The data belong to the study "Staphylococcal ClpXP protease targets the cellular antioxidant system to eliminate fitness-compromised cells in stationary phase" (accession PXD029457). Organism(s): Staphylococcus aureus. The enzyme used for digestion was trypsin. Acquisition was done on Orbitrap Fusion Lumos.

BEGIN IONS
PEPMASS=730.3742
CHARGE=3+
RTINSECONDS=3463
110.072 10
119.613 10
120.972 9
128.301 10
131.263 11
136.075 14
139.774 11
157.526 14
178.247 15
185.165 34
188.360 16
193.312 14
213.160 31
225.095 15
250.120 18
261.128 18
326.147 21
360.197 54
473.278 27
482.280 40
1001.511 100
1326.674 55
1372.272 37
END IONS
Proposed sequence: VIM[Oxidation]ILNYPNNPTGYTPTHK (prob. 90%)
PTMs: oxidation on M3; Calculated monoisotopic mass: 2188.0987 Da; Intensity explained: 60%; Bond coverage: 5 of 18; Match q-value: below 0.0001; Stretches of unproven order: V1-I2, L5-N10, P11-T15, P16-K19
Annotated peaks: 482.280 = y4, 1001.511 = y9, 213.160 = b2, 360.197 = b3, 473.278 = b4, 185.165 = a2, 261.128 = int(IM[Oxidation]), 326.147 = int(PNN), 110.072 = imm. H, 136.075 = imm. Y